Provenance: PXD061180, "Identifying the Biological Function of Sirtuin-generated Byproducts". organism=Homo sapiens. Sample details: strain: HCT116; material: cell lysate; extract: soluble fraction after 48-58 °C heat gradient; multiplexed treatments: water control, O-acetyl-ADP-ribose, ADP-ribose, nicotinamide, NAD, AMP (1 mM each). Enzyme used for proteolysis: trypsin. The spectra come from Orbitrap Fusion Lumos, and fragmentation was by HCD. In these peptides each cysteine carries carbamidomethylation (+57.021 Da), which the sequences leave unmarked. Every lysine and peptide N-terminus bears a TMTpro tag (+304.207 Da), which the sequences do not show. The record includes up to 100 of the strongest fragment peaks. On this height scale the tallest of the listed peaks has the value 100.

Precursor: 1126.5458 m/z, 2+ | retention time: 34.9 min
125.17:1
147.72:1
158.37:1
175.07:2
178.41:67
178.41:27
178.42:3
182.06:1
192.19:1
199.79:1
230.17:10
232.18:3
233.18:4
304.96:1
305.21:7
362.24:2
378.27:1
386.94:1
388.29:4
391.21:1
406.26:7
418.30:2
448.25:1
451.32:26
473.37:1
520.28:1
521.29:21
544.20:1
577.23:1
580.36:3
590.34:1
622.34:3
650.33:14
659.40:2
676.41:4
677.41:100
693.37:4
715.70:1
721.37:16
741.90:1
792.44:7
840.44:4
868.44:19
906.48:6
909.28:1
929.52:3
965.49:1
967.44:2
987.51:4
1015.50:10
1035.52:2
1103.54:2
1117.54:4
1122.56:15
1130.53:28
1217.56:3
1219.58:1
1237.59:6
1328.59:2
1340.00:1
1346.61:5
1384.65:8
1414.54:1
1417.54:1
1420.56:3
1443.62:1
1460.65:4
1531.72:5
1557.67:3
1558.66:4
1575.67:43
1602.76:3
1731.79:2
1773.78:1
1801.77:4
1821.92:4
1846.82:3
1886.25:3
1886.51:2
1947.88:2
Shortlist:
1. TDEAFFDSENDPEK	very high
Molecular formula: C86[13C]14H148N18[15N]4O36 | Precursor mass error: -0.3 ppm | Share of listed intensity explained: 69% | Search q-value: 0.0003 | Residues the ladder does not order: none
Annotated peaks:
451.32 y1
580.36 y2
677.41 y3
792.44 y4
906.48 y5
1035.52 y6
1122.56 y7
1237.59 y8
1384.65 y9
1531.72 y10
1602.76 y11
1846.82 y13
406.26 b1
521.29 b2
650.33 b3
721.37 b4
868.44 b5
1015.50 b6
1130.53 b7
1217.56 b8
1346.61 b9
1460.65 b10
1575.67 b11
1801.77 b13
659.40 y3-H2O
1219.58 y8-H2O
1328.59 b9-H2O
1443.62 b10-NH3
1557.67 b11-H2O
1558.66 b11-NH3
378.27 a1
622.34 a3
693.37 a4
840.44 a5
987.51 a6
1773.78 a13
1117.54 precursor-H2O 2+
305.21 tag ion